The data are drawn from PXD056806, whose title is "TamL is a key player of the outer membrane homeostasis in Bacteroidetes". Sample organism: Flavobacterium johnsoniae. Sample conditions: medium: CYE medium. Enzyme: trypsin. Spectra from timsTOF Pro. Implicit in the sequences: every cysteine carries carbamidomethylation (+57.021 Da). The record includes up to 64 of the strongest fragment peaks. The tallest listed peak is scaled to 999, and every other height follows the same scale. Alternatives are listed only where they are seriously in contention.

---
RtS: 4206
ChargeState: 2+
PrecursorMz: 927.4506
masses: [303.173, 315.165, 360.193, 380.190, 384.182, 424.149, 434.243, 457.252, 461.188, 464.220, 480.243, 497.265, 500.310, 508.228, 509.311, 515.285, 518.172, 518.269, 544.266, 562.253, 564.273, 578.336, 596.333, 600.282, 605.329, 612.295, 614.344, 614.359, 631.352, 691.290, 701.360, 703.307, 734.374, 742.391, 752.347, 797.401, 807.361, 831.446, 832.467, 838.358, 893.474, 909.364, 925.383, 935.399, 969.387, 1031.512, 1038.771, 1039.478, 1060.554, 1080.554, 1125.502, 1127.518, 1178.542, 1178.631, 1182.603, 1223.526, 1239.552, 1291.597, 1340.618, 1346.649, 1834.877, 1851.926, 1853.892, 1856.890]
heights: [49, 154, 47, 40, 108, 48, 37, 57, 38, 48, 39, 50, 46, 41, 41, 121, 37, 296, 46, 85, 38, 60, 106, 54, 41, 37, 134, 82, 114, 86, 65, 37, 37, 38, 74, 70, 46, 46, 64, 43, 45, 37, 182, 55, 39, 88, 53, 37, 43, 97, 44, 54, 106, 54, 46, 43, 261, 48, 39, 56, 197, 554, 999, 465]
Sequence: KGESIFTGADDAEWLSK
Certainty: 50%
Competing matches: NSLSLVNSISFEDGNEK isolated at M+1 (confidence 10%); NSLSLVNSISFEDANDK isolated at M+1 (confidence 10%)
Precursor neutral mass: 1852.887 Da
Labelled peaks (first sequence):
mz,ion
315.165,b3
384.182,b4-H2O
497.265,b5-H2O
515.285,b5
1853.892,p
Probably mixed in: LADTYLM(+15.99)EAEALGGTGAR [z=2] - y6 518.269, y7 631.352, y11 1031.512, y12 1178.542